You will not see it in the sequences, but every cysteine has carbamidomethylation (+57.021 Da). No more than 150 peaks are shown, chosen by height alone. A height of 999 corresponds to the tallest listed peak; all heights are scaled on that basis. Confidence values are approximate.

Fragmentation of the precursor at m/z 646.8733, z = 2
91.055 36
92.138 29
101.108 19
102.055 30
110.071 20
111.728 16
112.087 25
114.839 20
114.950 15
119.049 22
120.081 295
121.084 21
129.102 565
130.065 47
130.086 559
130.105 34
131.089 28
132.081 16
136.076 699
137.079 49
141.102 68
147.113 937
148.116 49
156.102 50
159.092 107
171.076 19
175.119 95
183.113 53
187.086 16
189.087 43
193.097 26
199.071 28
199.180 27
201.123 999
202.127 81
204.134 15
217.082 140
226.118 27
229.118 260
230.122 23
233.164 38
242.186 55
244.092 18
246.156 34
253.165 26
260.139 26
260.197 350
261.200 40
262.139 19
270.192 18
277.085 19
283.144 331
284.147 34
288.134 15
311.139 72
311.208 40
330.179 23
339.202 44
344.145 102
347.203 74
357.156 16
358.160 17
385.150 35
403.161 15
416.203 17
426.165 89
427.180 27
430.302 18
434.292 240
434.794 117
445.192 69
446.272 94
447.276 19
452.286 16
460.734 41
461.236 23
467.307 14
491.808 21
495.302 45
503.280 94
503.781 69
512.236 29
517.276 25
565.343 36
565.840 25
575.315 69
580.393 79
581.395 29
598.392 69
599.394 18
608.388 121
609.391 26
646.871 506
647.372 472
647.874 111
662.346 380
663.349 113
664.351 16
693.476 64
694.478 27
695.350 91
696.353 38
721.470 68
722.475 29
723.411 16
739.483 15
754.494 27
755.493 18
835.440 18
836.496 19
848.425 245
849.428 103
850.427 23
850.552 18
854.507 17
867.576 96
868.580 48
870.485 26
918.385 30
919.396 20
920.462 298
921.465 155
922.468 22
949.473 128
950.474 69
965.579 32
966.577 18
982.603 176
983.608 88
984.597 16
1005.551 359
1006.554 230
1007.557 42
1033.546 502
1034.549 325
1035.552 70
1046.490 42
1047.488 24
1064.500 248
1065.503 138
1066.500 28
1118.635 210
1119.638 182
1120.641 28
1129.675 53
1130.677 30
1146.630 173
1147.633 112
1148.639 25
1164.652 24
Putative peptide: YFDLRPAGIIK
Match confidence: high
PTMs: none
Elemental formula: C62H97N15O15
Calculated monoisotopic mass: 1291.7289 Da
Explained intensity: 63%
Backbone bonds with an ion: 9 of 10
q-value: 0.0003
Protein match: S-adenosylmethionine synthase (metK, A3DHM4)
Position in protein: 344-354
Assigned peaks:
m/z 147.113: y1
m/z 136.076: imm. Y
m/z 129.102: y1-H2O
m/z 130.086: y1-NH3
m/z 646.871: precursor++
m/z 1033.546: b9
m/z 647.372: precursor++ M+1
m/z 1005.551: a9
m/z 260.197: y2
m/z 283.144: a2
m/z 1034.549: b9 M+1
m/z 920.462: b8
m/z 120.081: imm. F
m/z 434.292: y8++
m/z 1006.554: a9 M+1
m/z 1118.635: a10
m/z 1119.638: a10 M+1
m/z 982.603: y9
m/z 1146.630: b10
m/z 921.465: b8 M+1
m/z 434.794: y8++ M+1
m/z 1147.633: b10 M+1
m/z 647.874: precursor++ M+2
m/z 867.576: y8
m/z 695.350: b5
m/z 426.165: b3
m/z 983.608: y9 M+1
m/z 311.139: b2
m/z 1035.552: b9 M+2
m/z 598.392: y6
m/z 242.186: y2-H2O
m/z 1129.675: y10
m/z 137.079: imm. Y M+1
m/z 148.116: y1 M+1
m/z 868.580: y8 M+1
m/z 339.202: int. PAGI
m/z 1007.557: a9 M+2
m/z 460.734: b8++
m/z 261.200: y2 M+1
m/z 696.353: b5 M+1
m/z 565.343: y10++
m/z 130.105: y1-H2O M+1
m/z 284.147: a2 M+1
m/z 965.579: y9-NH3
m/z 1130.677: y10 M+1
m/z 1120.641: a10 M+2
m/z 131.089: y1-NH3 M+1
m/z 754.494: y7
m/z 226.118: int. PAG
m/z 1148.639: b10 M+2
m/z 517.276: b9++
m/z 112.087: imm. R-NH3
m/z 565.840: y10++ M+1
m/z 461.236: b8++ M+1
m/z 922.468: b8 M+2
m/z 121.084: imm. F M+1
m/z 491.808: y9++
m/z 101.108: imm. K
m/z 270.192: int. LR
m/z 430.302: y4
m/z 966.577: y9-NH3 M+1
m/z 850.552: y8-NH3
m/z 755.493: y7 M+1
m/z 599.394: y6 M+1
m/z 452.286: int. PAGII
Likely also present: DIDTWSEVTAR, 2+, precursor 646.81. Ions: y1 175.119, b2 229.118, y2 246.156, b3 344.145, y3 347.203, b4 445.192, y4 446.272, y5 575.315, y6 662.346, y7 848.425, y8 949.473, y9 1064.500

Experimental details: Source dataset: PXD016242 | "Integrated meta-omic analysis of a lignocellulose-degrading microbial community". The sample: organism: SEM1b microbial consortium (Ruminiclostridium thermocellum, Coprothermobacter proteolyticus, Methanothermobacter thermautotrophicus and others); material: cells from culture; medium: spruce cellulose medium; time: 23 h. Proteins were subjected to digestion with trypsin. Note that the data were acquired on Q Exactive with HCD fragmentation.